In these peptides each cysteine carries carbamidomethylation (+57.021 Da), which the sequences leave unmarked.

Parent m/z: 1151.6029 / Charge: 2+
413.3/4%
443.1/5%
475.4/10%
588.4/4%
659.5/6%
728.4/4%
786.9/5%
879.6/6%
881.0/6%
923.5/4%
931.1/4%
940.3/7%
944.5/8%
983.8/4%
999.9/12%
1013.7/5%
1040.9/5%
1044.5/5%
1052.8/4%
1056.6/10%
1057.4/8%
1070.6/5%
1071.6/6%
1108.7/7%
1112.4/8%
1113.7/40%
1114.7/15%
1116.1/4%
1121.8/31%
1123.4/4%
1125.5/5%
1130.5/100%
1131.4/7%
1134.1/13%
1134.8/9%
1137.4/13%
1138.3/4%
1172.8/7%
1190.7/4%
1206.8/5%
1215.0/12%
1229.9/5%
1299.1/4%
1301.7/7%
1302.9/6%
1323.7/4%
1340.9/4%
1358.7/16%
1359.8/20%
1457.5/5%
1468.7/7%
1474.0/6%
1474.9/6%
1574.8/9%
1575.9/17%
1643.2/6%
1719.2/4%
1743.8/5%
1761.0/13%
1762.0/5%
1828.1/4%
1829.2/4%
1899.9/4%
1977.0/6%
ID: LTLDVWTDGSTGPK[+43.0058]EAIALGSK, probability 0.85
Modified residues: carbamylation on K14; Chemical formula: C101H164N26O35; Calculated mass: 2301.1852 Da; Precursor mass error: +2.6 ppm; Backbone bonds with an ion: 13 of 21; Protein match: DNA-directed RNA polymerase subunit alpha (rpoA, P20429); Precursor neutral mass: 2301.191 Da; Order taken from the database: L1-T2, L3-D4, P13-E15, A18-K22
Annotated peaks:
443.1	b4
475.4	y5
588.4	y6
659.5	y7
728.4	b6
881.0	y17 2+
944.5	b8
1044.5	y20 2+
1056.6	y10
1057.4	y10 13C
1070.6	b10-H2O
1113.7	y11
1114.7	y11 13C
1215.0	y12
1301.7	y13
1302.9	y13 13C
1340.9	y14-H2O
1358.7	y14
1474.0	y15
1474.9	y15 13C
1574.8	y16
1743.8	y17-NH3
1761.0	y17
1762.0	y17 13C
1828.1	b17
1829.2	b17 13C

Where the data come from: The sample under study is from Bacillus subtilis subsp. subtilis str. 168. Conditions of this sample: strain: 168 trp+; material: cells; extract: Lys-C digest; method: LTQ Orbitrap Elite, CID. Dissociation method: CID. Fragment tolerance: 0.5 m/z.